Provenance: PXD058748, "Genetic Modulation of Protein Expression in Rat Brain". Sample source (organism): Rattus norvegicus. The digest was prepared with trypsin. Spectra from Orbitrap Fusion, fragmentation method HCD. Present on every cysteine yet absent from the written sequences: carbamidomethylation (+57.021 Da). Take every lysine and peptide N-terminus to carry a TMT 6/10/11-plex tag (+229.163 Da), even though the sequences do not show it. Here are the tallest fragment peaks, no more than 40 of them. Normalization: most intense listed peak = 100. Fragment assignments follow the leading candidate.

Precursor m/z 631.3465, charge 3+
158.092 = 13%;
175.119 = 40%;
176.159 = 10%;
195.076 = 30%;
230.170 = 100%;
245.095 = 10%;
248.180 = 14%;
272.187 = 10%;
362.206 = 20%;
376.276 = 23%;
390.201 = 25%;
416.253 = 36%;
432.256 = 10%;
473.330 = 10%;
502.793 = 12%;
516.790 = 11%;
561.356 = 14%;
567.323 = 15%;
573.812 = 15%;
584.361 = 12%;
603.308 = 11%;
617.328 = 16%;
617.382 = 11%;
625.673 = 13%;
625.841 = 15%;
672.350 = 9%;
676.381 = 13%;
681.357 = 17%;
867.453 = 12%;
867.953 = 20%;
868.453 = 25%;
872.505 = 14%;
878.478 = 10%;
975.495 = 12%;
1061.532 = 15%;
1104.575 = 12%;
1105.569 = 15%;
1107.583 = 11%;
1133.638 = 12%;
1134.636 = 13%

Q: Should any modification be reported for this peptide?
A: No reportable modification.

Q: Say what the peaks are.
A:
* 175.119 = y1 +R
* 432.256 = y4 +SGL
* 1061.532 = y10
* 416.253 = b3^2 +KED
* 516.790 = b5^2 +NS
* 573.812 = b6^2 +N
* 617.328 = b7^2 +S
* 681.357 = b8^2 +Q
* 158.092 = y1-17
* 672.350 = b8-18^2
* 625.673 = precursor-17^3
* 230.170 = cleaved tag

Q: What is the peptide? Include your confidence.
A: KEDNSNSQVSGLR (0.99)

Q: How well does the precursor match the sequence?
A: Using the theoretical m/z of 631.3461, one obtains an error of +0.6 ppm.

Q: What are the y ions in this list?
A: y1, y4 and y10.

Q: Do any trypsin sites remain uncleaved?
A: Total missed: 1 (after K1).